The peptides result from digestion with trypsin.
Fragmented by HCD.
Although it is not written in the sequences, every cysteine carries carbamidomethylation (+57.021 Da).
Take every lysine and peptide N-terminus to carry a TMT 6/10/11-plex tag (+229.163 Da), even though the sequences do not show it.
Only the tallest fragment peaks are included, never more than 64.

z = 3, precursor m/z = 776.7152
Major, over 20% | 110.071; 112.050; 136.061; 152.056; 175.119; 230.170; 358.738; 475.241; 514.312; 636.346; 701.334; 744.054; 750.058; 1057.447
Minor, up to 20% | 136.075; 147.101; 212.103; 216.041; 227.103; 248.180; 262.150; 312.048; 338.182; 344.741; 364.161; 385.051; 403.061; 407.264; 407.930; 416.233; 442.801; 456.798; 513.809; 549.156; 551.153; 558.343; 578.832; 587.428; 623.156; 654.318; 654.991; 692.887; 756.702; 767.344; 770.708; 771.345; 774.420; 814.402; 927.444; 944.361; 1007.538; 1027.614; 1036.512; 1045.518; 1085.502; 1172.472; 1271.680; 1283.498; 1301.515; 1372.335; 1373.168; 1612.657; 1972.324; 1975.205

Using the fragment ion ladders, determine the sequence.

The uncharged mass of the precursor at m/z 776.7152 (3+) is 2327.124 Da.

We read the y series from the C-terminus, starting from water plus a proton (19.018):
y1 175.119: +156.101 = R
y2 338.182: +163.063 = Y
y3 475.241: +137.059 = H
y5 701.334: +226.093 = a gap that may be E + P (this step gives no order)
y6 944.361: +243.027 = Y(+79.97)
y7 1057.447: +113.086 = L/I
y8 1172.472: +115.025 = D
y9 1301.515: +129.043 = E
y 1612.657: +311.142 = a gap of unknown composition
From: last y ion; to: whole peptide (MH+); difference: 715.47 = a gap that may be E + K(+229.16), after taking off the terminal +229.16 (this step gives no order)

The b-ion series, read from the N-terminus, with a start of 1.007 (one proton):
b1 587.428: +586.421 = K(+229.16) with the terminal +229.16
b 1027.614: +440.186 = a gap of unknown composition
b 1271.680: +244.066 = a gap that may be D + E (this step gives no order)

Given the precursor mass, the b ion at 587.428 and the y ion at 1612.657 break bonds that are 129.05 apart: E

These steps get as far as KE{311.142}EDLY[Phospho]{226.093}HYR, leaving the gaps open. L is written for L/I.

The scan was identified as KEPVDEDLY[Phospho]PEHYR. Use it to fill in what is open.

311.142 = PVD (calculated 311.148)
226.093 = PE (calculated 226.095)
Peptide mass: 2327.124 Da (calculated).

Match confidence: 99%
Peak labels: 110.071 [immonium H]; 136.075 [immonium Y]; 175.119 [y1+]; 216.041 [immonium Y(ph)]; 227.103 [internal-EP]; 230.170 [intact tag]; 338.182 [y2+]; 358.738 [b2++]; 364.161 [internal-PEH]; 407.264 [b3++]; 456.798 [b4++]; 475.241 [y3+]; 514.312 [b5++]; 578.832 [b6++]; 587.428 [b1+]; 636.346 [b7++]; 692.887 [b8++]; 701.334 [y5+]; 744.054 [prec-H3PO4+++]; 770.708 [prec-H2O+++]; 814.402 [b9++]; 927.444 [b11++]; 944.361 [y6+]; 1027.614 [b5+]; 1057.447 [y7+]; 1172.472 [y8+]; 1271.680 [b7+]; 1283.498 [y9-H2O+]; 1301.515 [y9+]; 1612.657 [y12+]